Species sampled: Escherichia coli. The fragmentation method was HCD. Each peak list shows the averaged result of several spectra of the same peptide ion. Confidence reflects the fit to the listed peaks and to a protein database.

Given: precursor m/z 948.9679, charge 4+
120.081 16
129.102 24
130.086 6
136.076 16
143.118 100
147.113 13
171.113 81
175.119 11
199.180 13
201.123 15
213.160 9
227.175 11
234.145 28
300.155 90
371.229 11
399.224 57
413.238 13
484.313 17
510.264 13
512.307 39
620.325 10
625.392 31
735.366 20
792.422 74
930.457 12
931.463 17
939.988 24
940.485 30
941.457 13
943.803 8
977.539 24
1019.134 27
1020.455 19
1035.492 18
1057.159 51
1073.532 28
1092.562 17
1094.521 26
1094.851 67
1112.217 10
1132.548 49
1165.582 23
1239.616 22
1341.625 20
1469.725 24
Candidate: GIEVLLLSDRIDEWM(+15.99)M(+15.99)NYLTEFDGKPFQSVSK (fairly confident)
Mods: oxidation on M15 and oxidation on M16; Chemical formula: C170H262N40O54S2; Calculated monoisotopic mass: 3791.8427 Da; From protein: Chaperone protein HtpG (htpG, P0A6Z3); Species: Escherichia coli
Peaks accounted for: 120.081 is imm. F | 129.102 is y1-H2O | 130.086 is y1-NH3 | 136.076 is imm. Y | 143.118 is a2 | 147.113 is y1 | 171.113 is b2 | 199.180 is internal-LL-CO | 201.123 is internal-LS | 213.160 is internal-VL | 227.175 is internal-LL | 234.145 is y2 | 300.155 is b3 | 371.229 is a4 | 399.224 is b4 | 484.313 is a5 | 512.307 is b5 | 620.325 is y11++ | 625.392 is b6 | 735.366 is y13++ | 792.422 is y7 | 930.457 is y16++ | 977.539 is y9 | 1019.134 is y25+++ | 1092.562 is y10 | 1094.521 is y27+++ | 1094.851 is y27+++ 13C | 1469.725 is y13